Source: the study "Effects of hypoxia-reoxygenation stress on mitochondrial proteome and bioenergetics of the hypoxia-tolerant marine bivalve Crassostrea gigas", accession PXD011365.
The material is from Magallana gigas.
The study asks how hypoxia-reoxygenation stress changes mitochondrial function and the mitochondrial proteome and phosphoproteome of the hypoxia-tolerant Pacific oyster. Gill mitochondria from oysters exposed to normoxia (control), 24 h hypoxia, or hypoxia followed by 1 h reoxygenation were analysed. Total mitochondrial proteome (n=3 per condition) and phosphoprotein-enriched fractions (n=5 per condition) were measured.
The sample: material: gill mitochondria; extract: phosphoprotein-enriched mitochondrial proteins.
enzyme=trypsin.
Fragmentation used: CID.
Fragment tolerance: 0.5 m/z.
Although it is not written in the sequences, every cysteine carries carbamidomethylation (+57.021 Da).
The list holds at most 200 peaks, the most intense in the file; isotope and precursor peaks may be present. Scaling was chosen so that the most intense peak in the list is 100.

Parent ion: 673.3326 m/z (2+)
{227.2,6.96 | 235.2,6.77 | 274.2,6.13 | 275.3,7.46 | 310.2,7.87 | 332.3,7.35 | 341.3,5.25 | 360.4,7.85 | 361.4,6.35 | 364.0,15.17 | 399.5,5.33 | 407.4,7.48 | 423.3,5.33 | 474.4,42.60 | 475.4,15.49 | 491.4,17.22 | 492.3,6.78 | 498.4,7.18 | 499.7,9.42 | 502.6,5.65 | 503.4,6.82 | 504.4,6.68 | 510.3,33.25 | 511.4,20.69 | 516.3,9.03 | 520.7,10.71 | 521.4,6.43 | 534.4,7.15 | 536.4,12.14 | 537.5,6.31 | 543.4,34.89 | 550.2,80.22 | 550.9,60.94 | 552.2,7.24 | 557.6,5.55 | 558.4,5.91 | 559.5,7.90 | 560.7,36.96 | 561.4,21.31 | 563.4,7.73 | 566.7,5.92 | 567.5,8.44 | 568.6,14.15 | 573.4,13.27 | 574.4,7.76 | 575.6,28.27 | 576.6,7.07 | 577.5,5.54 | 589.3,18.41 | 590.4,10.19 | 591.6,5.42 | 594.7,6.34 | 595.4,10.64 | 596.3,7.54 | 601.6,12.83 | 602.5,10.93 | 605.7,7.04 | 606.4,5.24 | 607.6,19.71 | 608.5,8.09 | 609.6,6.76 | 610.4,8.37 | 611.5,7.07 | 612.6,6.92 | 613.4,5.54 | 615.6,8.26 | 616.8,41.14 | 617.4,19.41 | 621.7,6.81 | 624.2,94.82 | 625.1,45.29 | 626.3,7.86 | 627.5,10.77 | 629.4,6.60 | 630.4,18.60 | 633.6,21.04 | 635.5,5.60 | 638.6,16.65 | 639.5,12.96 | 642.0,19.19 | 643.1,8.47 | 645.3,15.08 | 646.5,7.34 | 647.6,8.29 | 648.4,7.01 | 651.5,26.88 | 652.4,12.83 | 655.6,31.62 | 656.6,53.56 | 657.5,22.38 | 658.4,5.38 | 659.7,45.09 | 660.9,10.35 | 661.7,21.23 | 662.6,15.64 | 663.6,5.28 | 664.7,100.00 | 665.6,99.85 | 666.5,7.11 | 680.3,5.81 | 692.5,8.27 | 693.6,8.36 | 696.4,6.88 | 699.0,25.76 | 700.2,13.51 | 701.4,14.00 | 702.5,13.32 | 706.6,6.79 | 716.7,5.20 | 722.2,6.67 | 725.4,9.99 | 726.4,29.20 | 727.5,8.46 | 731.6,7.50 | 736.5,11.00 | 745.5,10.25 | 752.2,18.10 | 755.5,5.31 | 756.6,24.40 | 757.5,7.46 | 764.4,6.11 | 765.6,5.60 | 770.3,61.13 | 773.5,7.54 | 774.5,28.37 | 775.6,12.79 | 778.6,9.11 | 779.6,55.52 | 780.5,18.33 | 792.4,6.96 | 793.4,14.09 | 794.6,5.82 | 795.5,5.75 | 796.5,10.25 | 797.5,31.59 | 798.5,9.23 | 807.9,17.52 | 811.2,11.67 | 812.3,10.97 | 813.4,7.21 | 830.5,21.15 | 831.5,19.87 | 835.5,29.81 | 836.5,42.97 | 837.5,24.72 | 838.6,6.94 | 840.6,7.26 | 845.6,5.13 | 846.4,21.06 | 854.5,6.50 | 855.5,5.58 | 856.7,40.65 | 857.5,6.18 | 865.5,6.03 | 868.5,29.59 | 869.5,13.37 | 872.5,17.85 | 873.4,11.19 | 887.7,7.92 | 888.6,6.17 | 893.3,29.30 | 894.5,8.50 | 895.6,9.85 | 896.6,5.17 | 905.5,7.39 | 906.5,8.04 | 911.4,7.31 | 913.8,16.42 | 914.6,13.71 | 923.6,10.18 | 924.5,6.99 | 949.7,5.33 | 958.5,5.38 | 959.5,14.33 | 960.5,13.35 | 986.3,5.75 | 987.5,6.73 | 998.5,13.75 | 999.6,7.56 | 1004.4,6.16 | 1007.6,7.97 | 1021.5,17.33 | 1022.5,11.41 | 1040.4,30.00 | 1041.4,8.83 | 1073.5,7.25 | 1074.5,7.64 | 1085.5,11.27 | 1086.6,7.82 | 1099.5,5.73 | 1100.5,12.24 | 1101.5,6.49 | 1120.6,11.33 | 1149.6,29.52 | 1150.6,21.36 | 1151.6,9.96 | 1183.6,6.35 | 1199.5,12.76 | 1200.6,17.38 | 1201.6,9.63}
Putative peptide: GSELEEQVNNVK
Confidence: probable, 90%
Formula: C55H92N16O23
Calculated mass: 1344.6521 Da
Mass error: -1.1 ppm
Bonds covered: 9 of 11
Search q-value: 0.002
Peak assignments: [(274.2, "b3"), (474.4, "y4"), (475.4, "y4 iso1"), (516.3, "b5"), (573.4, "y5"), (645.3, "b6"), (646.5, "b6 iso1"), (664.7, "p-18^2"), (701.4, "y6"), (773.5, "b7"), (830.5, "y7"), (854.5, "b8-18"), (872.5, "b8"), (873.4, "b8 iso1"), (959.5, "y8"), (986.3, "b9"), (1100.5, "b10"), (1101.5, "b10 iso1"), (1183.6, "y10-18"), (1199.5, "b11")]